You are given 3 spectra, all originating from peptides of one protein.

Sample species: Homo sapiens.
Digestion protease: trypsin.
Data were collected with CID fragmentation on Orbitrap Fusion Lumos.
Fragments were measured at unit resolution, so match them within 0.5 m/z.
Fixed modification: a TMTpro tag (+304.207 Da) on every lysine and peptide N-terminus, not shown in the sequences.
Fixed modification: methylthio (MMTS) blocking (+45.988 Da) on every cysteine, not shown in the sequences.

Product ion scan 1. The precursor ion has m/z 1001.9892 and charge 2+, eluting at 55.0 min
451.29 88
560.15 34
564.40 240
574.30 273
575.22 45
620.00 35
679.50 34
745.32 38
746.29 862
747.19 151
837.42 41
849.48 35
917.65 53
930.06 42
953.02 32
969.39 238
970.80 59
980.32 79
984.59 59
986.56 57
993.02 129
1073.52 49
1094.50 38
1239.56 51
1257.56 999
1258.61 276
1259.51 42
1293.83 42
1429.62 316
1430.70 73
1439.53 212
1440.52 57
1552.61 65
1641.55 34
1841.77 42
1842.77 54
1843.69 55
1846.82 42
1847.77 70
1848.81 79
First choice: GPDGDPSSCGTDLK (confidence 0.99)
Matched peaks:
- y1+, 451.29
- y2+, 564.40
- b3+, 574.30
- b3+ isotope, 575.22
- y3+, 679.50
- b5+, 746.29
- b5+ isotope, 747.19
- y5+, 837.42
- y6-NH3+, 969.39
- y6+, 986.56
- prec-H2O++, 993.02
- y7+, 1073.52
- y9-H2O+, 1239.56
- y9+, 1257.56
- y9+ isotope, 1258.61
- y11+, 1429.62
- y11+ isotope, 1430.70
- b12+, 1439.53
- b12+ isotope, 1440.52
- b13+, 1552.61

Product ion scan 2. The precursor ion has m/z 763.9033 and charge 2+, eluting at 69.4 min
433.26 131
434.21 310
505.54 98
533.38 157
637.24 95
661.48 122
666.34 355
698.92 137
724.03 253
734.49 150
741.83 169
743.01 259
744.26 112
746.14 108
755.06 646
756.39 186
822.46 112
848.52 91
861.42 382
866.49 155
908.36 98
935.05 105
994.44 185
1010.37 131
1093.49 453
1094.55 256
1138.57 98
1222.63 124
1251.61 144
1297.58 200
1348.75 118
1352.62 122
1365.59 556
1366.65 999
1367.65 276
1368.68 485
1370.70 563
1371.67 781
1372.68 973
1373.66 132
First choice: EVQTVCAGLTR (confidence 0.99)
Matched peaks:
- b1+, 434.21
- b2+, 533.38
- b3+, 661.48
- y6+, 666.34
- a4+, 734.49
- b4-H2O+, 744.26
- prec-H2O++, 755.06
- b5+, 861.42
- y8+, 866.49
- y9+, 994.44
- b6+, 1010.37
- y10+, 1093.49
- y10+ isotope, 1094.55
- b8+, 1138.57
- b9+, 1251.61
- b10+, 1352.62

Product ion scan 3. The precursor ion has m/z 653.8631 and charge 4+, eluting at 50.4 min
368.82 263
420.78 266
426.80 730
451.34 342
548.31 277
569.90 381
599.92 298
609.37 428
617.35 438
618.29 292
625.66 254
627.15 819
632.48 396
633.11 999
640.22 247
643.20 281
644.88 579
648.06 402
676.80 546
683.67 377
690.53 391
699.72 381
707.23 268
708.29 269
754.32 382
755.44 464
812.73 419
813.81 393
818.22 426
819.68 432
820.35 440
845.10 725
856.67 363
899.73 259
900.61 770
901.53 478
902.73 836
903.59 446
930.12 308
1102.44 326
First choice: KDIETTTISNFHTQVNR (confidence 0.99)
Matched peaks:
- b2++, 426.80
- b4++, 548.31
- y5+, 617.35
- b7++ or b13+++, 699.72
- y6+, 754.32
- b10++, 856.67
- b11++, 930.12
- y9+, 1102.44

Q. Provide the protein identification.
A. Lysine-specific demethylase 9 (RSBN1, Q5VWQ0).

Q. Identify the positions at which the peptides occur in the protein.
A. GPDGDPSSCGTDLK (199-212), EVQTVCAGLTR (277-287), KDIETTTISNFHTQVNR (446-462).

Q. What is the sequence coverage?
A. 5% coverage, from 42 of 802 residues.